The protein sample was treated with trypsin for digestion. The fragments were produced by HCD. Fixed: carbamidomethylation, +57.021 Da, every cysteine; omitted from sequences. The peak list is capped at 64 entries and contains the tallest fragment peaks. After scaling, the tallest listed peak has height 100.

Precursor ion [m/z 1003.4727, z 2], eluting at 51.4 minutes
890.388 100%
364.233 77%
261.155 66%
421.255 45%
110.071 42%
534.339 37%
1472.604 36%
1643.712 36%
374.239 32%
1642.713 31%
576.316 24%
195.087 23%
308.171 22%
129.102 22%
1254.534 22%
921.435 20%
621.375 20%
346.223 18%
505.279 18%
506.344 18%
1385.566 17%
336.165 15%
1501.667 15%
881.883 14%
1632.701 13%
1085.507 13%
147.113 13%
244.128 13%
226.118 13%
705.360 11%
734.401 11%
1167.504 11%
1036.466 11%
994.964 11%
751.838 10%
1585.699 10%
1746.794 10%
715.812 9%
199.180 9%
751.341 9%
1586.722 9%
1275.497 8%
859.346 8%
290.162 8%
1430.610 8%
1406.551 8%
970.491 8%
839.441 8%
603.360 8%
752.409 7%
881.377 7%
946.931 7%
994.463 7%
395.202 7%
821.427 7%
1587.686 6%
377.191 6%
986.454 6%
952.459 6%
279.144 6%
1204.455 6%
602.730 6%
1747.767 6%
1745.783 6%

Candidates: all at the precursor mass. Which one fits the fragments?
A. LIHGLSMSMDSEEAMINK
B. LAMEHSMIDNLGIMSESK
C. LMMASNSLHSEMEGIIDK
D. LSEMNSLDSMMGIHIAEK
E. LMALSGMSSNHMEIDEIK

A, peptide LIHGLSMSMDSEEAMINK. b and y ion matches: 30 for A, 2 for B, 2 for C, 3 for D and 3 for E.

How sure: high, 99%
Peak annotations:
y16^2+	890.388
b3	364.233
y2	261.155
b4	421.255
Imm-H	110.071
b5	534.339
y13	1472.604
y15 isotope	1643.712
y3	374.239
y15	1642.713
y5	576.316
HG internal	195.087
IHG internal	308.171
y1-H2O	129.102
y11	1254.534
y8	921.435
b6	621.375
b3-H2O	346.223
y4	505.279
a5	506.344
y12	1385.566
b14	1501.667
y16-NH3^2+	881.883
b15	1632.701
b10	1085.507
y1	147.113
y2-NH3	244.128
y6	705.360
b7-H2O	734.401
y10	1167.504
y9	1036.466
p-NH3^2+	994.964
b14^2+ isotope	751.838
y14	1585.699
b16 isotope	1746.794
b13^2+	715.812
a2	199.180
b14^2+	751.341
b13	1430.610
b9	970.491
b8	839.441
b6-H2O	603.360
b7	752.409
y16-H2O^2+	881.377
y17^2+	946.931
p-H2O^2+	994.463
HGLS internal	395.202
b8-H2O	821.427
b16	1745.783